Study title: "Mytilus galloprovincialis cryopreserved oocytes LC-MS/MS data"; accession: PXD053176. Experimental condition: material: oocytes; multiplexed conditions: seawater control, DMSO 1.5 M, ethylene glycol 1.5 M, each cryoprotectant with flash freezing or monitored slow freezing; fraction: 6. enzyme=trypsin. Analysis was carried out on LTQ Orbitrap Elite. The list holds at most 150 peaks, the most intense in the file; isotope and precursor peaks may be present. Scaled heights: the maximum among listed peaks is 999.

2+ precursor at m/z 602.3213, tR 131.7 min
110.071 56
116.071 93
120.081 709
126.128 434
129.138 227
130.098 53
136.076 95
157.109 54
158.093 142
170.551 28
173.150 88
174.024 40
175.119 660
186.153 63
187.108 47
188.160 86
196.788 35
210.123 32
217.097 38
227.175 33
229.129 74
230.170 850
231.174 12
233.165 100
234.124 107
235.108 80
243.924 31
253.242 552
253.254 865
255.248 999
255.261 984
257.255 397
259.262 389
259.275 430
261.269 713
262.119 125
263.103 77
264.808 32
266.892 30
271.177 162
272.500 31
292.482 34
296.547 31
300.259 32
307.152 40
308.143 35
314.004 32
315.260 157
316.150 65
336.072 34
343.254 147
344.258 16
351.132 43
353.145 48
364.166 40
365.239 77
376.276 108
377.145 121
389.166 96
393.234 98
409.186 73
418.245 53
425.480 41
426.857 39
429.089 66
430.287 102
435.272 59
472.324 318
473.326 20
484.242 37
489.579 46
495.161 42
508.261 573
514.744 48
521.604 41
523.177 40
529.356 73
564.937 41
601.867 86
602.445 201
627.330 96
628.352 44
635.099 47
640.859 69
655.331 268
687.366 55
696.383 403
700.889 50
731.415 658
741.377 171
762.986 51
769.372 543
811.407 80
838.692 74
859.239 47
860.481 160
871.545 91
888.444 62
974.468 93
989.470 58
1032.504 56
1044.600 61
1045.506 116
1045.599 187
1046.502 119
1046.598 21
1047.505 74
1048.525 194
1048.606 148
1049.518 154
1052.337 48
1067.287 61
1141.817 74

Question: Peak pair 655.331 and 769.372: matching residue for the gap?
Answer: The spacing comes out at 114.041. That corresponds to asparagine (N), residue mass 114.043.

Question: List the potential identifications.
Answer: [TMT6plex]-YDFNFIR [90%]

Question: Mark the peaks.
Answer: 230.170 whole tag; 120.081 F immonium; 175.119 y1; 508.261 b2; 769.372 b4; 126.128 reporter; 696.383 y5; 655.331 b3; 129.138 reporter; 741.377 a4; 271.177 y2-17; 158.093 y1-17; 377.145 internal-DFN; 393.234 b1; 627.330 a3; 136.076 Y immonium; 811.407 y6; 365.239 a1; 409.186 internal-FNF; 435.272 y3; 157.109 y1-18; 418.245 y3-17; 231.174 whole tag+i

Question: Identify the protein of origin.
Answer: Phospholipase B-like (MGAL_10B003216, A0A8B6FWM5), residues 182 to 188.